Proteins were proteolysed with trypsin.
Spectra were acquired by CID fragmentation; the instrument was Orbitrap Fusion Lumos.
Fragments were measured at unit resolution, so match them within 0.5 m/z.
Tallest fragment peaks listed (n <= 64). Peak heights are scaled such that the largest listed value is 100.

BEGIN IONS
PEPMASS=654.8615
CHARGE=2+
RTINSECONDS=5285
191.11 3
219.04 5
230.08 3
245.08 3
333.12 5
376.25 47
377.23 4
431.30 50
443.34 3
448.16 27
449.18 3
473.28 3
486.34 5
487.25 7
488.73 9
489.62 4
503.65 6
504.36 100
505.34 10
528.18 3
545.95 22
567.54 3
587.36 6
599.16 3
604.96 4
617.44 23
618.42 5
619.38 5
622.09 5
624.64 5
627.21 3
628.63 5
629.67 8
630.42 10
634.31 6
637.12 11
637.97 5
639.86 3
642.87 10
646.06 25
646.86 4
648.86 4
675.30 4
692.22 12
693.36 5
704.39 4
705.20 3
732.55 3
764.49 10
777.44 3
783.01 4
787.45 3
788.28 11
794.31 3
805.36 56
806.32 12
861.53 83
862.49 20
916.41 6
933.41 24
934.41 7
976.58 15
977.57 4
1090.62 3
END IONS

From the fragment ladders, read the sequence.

Taking the precursor at m/z 654.8615 with its charge of 2+, we get a neutral mass of 1307.708 Da.

The y ladder begins at 19.018 (water plus a proton) and is read from the C-terminus:
y1 376.25: +357.23 = K(+229.16)
y2 504.36: +128.11 = Q
y3 617.44: +113.08 = L/I
y4 764.49: +147.05 = F
y5 861.53: +97.04 = P
y6 976.58: +115.05 = D
y7 1090.62: +114.04 = N
From the last y ion to the intact peptide (MH+): 218.10 = tentatively A + F, or A + M(+15.99), or M + S, order unknown

The b ions, taken from the N-terminus, build up from a proton (1.007):
b2 219.04: +218.03 = tentatively A + F, or A + M(+15.99), or M + S, order unknown
b3 333.12: +114.08 = N
b4 448.16: +115.04 = D
b6 692.22: +244.06 = tentatively D + E, or F + P, or L/I + M, or M(+15.99) + P, order unknown
b7 805.36: +113.14 = L/I
b8 933.41: +128.05 = Q
Final b -> MH+ less water: 357.30 = K(+229.16)

Reading, N- to C-terminus: [218.03]NDPFLQK(tmt) (unresolved stretches are given as masses). L stands for leucine or isoleucine, which have the same mass.

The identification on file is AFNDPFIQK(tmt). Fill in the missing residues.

The gap of 218.03 is AF, calculated 218.106.
Peptide mass: 1307.708 Da (calculated).

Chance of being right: 0.99
Peaks accounted for:
376.25	y1 +K(tmt)
504.36	y2 +Q
617.44	y3 +I
764.49	y4 +F
861.53	y5 +P
431.30	y5++
976.58	y6 +D
488.73	y6++
1090.62	y7 +N
545.95	y7++
619.38	y8++ +F
219.04	b2 +AF
333.12	b3 +N
448.16	b4 +D
692.22	b6 +PF
805.36	b7 +I
933.41	b8 +Q
486.34	y2-H2O
487.25	y2-NH3
528.18	b5-NH3
675.30	b6-NH3
787.45	b7-H2O
788.28	b7-NH3
916.41	b8-NH3
191.11	a2
646.06	prec-H2O++
377.23	y1 M+1
449.18	b4 M+1
505.34	y2 M+1
618.42	y3 M+1
693.36	b6 M+1
806.32	b7 M+1
862.49	y5 M+1
934.41	b8 M+1
977.57	y6 M+1